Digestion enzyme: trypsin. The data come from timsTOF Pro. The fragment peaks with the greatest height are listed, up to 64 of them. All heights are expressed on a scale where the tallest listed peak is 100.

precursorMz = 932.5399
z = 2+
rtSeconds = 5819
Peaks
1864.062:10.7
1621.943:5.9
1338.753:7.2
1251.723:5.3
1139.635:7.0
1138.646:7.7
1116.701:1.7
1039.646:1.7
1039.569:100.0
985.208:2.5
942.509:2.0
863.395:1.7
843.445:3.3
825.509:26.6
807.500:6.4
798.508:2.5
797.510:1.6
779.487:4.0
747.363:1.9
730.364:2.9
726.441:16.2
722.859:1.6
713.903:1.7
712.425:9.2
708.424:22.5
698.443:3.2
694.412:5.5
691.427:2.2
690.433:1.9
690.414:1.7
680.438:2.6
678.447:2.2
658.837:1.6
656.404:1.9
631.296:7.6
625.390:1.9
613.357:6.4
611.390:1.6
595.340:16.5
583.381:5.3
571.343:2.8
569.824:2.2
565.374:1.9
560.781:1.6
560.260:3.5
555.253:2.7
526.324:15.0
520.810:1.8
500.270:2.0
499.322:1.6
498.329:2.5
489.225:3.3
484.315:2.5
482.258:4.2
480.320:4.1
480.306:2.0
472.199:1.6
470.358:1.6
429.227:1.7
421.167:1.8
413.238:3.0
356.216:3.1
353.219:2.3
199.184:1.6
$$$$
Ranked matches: {"ELLGLSLVPVLVAAGC(+57.02)PR": "secure, 99%"}
Chemical formula: C84H146N22O23S
Share of listed intensity explained: 76%
Bonds covered: 13 of 17
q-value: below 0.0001
Fragment matches:
b3 356.216
b4 413.238
y4-NH3 472.199
int(PVLVA) 480.320
y4 489.225
a5 498.329
b5 526.324
y5 560.260
y11²⁺ 569.824
b6-H2O 595.340
b6 613.357
y6 631.296
a7 698.443
b7-H2O 708.424
b7 726.441
y7 730.364
a8 797.510
b8-H2O 807.500
b8 825.509
y8 843.445
y9 942.509
y10 1039.569
b11-H2O 1116.701
y11 1138.646
y12 1251.723
y13 1338.753
y16 1621.943
parent 1864.062